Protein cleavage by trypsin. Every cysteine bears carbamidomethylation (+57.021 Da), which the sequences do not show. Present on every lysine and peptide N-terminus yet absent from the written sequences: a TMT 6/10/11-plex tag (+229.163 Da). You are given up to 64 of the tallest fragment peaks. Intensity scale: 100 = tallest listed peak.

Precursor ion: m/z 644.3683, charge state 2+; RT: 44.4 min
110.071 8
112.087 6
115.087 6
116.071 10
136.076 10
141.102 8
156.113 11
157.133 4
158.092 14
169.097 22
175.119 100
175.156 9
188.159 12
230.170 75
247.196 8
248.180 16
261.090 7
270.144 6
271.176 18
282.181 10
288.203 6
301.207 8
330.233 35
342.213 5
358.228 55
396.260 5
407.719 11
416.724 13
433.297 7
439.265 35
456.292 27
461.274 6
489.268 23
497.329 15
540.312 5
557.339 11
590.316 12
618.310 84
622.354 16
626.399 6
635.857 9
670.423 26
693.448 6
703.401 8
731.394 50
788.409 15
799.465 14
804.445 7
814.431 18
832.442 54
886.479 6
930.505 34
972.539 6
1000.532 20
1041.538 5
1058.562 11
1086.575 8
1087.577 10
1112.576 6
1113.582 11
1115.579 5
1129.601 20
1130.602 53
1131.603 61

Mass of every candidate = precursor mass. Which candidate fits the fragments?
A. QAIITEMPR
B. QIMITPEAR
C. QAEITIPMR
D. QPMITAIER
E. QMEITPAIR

Answer: E (QMEITPAIR). b and y ions matched in the spectrum: 3 for A, 3 for B, 3 for C, 3 for D and 13 for E.

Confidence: firm
Fragment matches: Imm-R-NH3 (112.087), int. PA-CO (141.102), y1-NH3 (158.092), int. PA (169.097), y1 (175.119), cleaved tag (230.170), int. ME (261.090), int. TPA (270.144), y2-NH3 (271.176), int. PAI (282.181), y2 (288.203), a1 (330.233), y3-NH3 (342.213), b1 (358.228), y4-NH3 (439.265), y4 (456.292), a2 (461.274), b2 (489.268), y5-NH3 (540.312), y5 (557.339), a3 (590.316), b3 (618.310), prec-NH3++ (635.857), y6 (670.423), a4 (703.401), b4 (731.394), y7 (799.465), a5 (804.445), b5-H2O (814.431), b5 (832.442), y8 (930.505), a7 (972.539), b7 (1000.532)